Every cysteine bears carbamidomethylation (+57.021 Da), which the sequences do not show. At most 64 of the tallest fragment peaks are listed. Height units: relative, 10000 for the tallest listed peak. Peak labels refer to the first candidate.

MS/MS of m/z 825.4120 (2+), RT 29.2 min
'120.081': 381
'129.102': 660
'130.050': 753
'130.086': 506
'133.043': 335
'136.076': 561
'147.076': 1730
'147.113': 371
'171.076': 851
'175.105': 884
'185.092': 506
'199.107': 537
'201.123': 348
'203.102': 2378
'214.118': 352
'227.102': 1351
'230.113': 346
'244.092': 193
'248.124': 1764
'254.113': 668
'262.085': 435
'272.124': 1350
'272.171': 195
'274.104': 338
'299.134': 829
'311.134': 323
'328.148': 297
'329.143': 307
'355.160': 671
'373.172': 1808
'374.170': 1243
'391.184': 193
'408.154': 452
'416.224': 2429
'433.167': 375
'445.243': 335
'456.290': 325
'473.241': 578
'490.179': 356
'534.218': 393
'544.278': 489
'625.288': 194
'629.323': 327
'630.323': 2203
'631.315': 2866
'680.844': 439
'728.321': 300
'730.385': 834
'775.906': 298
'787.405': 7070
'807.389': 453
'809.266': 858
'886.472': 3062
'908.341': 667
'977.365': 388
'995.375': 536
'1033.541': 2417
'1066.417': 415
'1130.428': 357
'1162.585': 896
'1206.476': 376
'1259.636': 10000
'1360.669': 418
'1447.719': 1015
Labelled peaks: y4 (416.224), y5 +Q (544.278), y6 +S (631.315), y7 +V (730.385), y8 +G (787.405), y9 +V (886.472), y10 +F (1033.541), y11 +E (1162.585), y12 +P (1259.636), y12++ (630.323), y13++ +T (680.844), y14 +S (1447.719), b2 +TT (203.102), b4 +ST (391.184), b2-H2O (185.092), b3-H2O (272.124), b4-H2O (373.172), a2 (175.105), internal TP (199.107), internal PE (227.102), internal TPE (328.148), internal PEF (374.170), internal PEFV (473.241), immonium F (120.081)
Peptide candidates:
1) TTSTPEFVGVSQPSGR (confident)
Calculated mass: 1648.8057 Da
Precursor mass error: +2.3 ppm
Observed mass: 1648.809 Da
Order taken from the database: P13-R16

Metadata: Peptides were produced with trypsin as the protease. Fragmentation = HCD.